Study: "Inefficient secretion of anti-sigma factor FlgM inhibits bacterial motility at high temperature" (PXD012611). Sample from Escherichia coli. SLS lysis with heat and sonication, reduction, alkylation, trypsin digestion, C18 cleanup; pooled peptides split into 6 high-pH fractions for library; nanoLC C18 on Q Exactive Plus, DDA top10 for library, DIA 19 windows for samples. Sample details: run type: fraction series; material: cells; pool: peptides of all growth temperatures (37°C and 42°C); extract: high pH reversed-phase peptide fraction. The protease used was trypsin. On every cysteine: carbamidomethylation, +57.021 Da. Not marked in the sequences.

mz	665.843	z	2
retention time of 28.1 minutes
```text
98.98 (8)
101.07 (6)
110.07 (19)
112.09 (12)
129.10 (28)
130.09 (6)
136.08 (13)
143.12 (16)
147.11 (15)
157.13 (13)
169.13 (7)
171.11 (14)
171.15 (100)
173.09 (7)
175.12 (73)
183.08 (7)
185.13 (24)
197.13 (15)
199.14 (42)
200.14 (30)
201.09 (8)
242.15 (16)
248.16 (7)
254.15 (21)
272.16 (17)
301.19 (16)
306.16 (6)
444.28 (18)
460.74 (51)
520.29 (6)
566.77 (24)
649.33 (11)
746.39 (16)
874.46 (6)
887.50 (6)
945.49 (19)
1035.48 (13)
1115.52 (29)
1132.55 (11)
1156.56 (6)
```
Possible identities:
- VVPN(deam)DREITMR	98%
Modified residues: deamidation on N4
Elemental formula: C55H95N17O19S
Monoisotopic mass: 1329.6711 Da
Bond coverage: 7 of 10
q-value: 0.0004
Species: Escherichia coli
Observed mass: 1329.671 Da
Marked peaks: R-NH3 immonium (112.09); int(VP-CO) (169.13); a2 (171.15); y1 (175.12); int(VP) (197.13); b2 (199.14); y2 (306.16); y7²⁺ (460.74); y4 (520.29); y9²⁺ (566.77); y5 (649.33); y8 (1035.48); y9-NH3 (1115.52); y9 (1132.55); b10 (1156.56)